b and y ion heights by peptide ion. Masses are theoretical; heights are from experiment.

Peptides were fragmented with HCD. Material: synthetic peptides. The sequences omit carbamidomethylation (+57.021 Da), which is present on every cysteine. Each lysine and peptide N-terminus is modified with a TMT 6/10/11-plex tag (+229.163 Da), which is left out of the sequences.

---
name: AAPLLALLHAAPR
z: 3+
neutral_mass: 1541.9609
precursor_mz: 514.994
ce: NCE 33
productMz: [175.119, 272.172, 276.156, 301.207, 332.698, 343.209, 372.244, 389.240, 414.246, 424.759, 469.297, 481.301, 551.305, 565.368, 582.381, 586.369, 600.887, 621.888, 636.406, 664.389, 695.465, 766.502, 777.473, 848.510, 879.586, 961.594, 992.671]
relInt: [50, 100, 979, 30, 280, 240, 290, 140, 749, 120, 30, 50, 999, 110, 599, 30, 70, 10, 40, 330, 250, 460, 120, 130, 200, 30, 110]
ion: ["y1", "y2", "y5^2", "b1", "y6^2", "y3", "b2", "y7^2", "y4", "y8^2", "b3", "y9^2", "y5", "b9^2", "b4", "y11^2", "b10^2", "y12^2", "b11^2", "y6", "b5", "b6", "y7", "y8", "b7", "y9", "b8"]

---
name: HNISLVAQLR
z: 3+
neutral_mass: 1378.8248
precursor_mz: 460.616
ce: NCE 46
productMz: [175.119, 184.118, 241.140, 288.203, 341.198, 367.229, 416.262, 481.272, 487.299, 586.367, 594.356, 681.388, 699.451, 786.483]
relInt: [350, 210, 330, 70, 20, 999, 60, 569, 280, 200, 70, 70, 80, 90]
ion: ["y1", "b1^2", "b2^2", "y2", "b4^2", "b1", "y3", "b2", "y4", "y5", "b3", "b4", "y6", "y7"]

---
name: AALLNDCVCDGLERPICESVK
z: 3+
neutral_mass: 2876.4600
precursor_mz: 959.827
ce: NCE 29
productMz: [301.207, 372.244, 376.276, 475.344, 485.328, 531.297, 562.376, 598.413, 609.347, 673.869, 691.419, 712.456, 758.921, 816.435, 827.482, 851.449, 896.450, 908.948, 945.984, 964.534, 987.513, 1026.000, 1061.586, 1083.513, 1086.582, 1140.535, 1158.553, 1197.077, 1202.069, 1217.687, 1246.612, 1251.603, 1253.619, 1289.137, 1418.661, 1516.835, 1531.745, 1660.787]
relInt: [197, 244, 267, 46, 279, 35, 116, 186, 116, 12, 46, 70, 999, 23, 290, 81, 58, 81, 23, 23, 81, 279, 244, 58, 93, 151, 46, 116, 35, 23, 23, 58, 93, 93, 35, 70, 12, 35]
ion: ["b1", "b2", "y1", "y2", "b3", "y7^2", "y3", "b4", "y8^2", "y9^2", "y4", "b5", "y11^2", "y12^2", "b6", "y5", "y13^2", "b14^2", "y14^2", "y6", "b7", "y15^2", "y7", "y16^2", "b8", "y17^2", "b18^2", "y18^2", "b19^2", "y8", "b9", "b20^2", "y19^2", "y20^2", "b11", "y11", "b12", "b13"]

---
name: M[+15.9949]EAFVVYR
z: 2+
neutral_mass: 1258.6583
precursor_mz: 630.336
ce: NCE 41
productMz: [175.119, 338.182, 377.206, 437.251, 506.248, 536.319, 577.285, 683.388, 724.354, 754.425, 823.422, 883.467]
relInt: [999, 160, 20, 100, 70, 100, 140, 110, 200, 410, 120, 340]
ion: ["y1", "y2", "b1", "y3", "b2", "y4", "b3", "y5", "b4", "y6", "b5", "y7"]

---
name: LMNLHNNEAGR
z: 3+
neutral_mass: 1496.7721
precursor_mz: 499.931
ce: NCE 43
productMz: [175.119, 232.140, 303.178, 343.254, 399.186, 419.744, 432.220, 474.295, 476.765, 533.787, 546.263, 588.338, 660.306, 701.422, 797.365]
relInt: [210, 80, 260, 500, 40, 30, 80, 529, 30, 20, 160, 999, 330, 200, 70]
ion: ["y1", "y2", "y3", "b1", "y7^2", "b5^2", "y4", "b2", "b6^2", "b7^2", "y5", "b3", "y6", "b4", "y7"]

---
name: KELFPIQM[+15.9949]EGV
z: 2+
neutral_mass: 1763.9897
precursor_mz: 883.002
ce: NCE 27
productMz: [118.086, 175.108, 304.150, 451.186, 537.342, 579.244, 587.428, 593.884, 657.913, 692.328, 716.471, 731.431, 789.381, 795.952, 824.463, 829.555, 936.450, 976.623, 1049.534, 1073.676, 1186.760, 1314.819, 1461.854]
relInt: [20, 10, 50, 230, 130, 160, 90, 390, 899, 10, 130, 639, 569, 999, 450, 290, 80, 859, 10, 30, 330, 160, 10]
ion: ["y1", "y2", "y3", "y4", "b5^2", "y5", "b1", "b6^2", "b7^2", "y6", "b2", "b8^2", "y7", "b9^2", "b10^2", "b3", "y8", "b4", "y9", "b5", "b6", "b7", "b8"]

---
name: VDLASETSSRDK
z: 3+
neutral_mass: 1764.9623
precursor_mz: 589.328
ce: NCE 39
productMz: [324.206, 329.239, 367.722, 376.276, 411.238, 444.266, 461.761, 491.303, 526.283, 557.350, 569.799, 605.317, 628.387, 638.341, 661.859, 695.854, 715.419, 719.373, 734.436, 821.468, 844.461, 922.516, 945.509, 1032.541, 1051.558, 1119.573, 1138.590, 1209.627]
relInt: [30, 360, 90, 719, 70, 999, 669, 480, 30, 430, 60, 120, 430, 80, 380, 100, 240, 210, 10, 30, 190, 30, 40, 10, 20, 10, 50, 40]
ion: ["y3^2", "b1", "y4^2", "y1", "y5^2", "b2", "y6^2", "y2", "y7^2", "b3", "y8^2", "y9^2", "b4", "b10^2", "y10^2", "b11^2", "b5", "y11^2", "y4", "y5", "b6", "y6", "b7", "b8", "y7", "b9", "y8", "y9"]

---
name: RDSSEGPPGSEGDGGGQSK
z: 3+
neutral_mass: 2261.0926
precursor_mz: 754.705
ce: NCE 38
productMz: [193.639, 251.153, 294.669, 338.185, 376.276, 386.271, 402.706, 431.217, 463.308, 479.743, 501.298, 528.270, 556.780, 588.330, 600.296, 648.388, 652.818, 664.818, 675.362, 693.328, 701.344, 705.409, 750.842, 762.431, 779.353, 804.405, 807.863, 861.426, 877.458, 900.403, 934.479, 958.479, 1055.532, 1063.522, 1112.553, 1150.554, 1199.585, 1207.575, 1304.628, 1328.628, 1458.702, 1500.676]
relInt: [30, 150, 50, 70, 430, 130, 280, 500, 769, 999, 130, 190, 270, 70, 130, 230, 30, 110, 70, 70, 90, 210, 220, 889, 30, 360, 30, 629, 140, 20, 320, 60, 40, 60, 50, 70, 30, 90, 200, 50, 30, 80]
ion: ["b1^2", "b2^2", "b3^2", "b4^2", "y1", "b1", "b5^2", "b6^2", "y2", "b7^2", "b2", "b8^2", "b9^2", "b3", "b10^2", "y4", "y12^2", "b11^2", "b4", "b12^2", "y13^2", "y5", "b13^2", "y6", "b14^2", "b5", "b15^2", "b6", "y7", "b17^2", "y8", "b7", "b8", "y9", "b9", "y10", "b10", "y11", "y12", "b11", "y14", "b13"]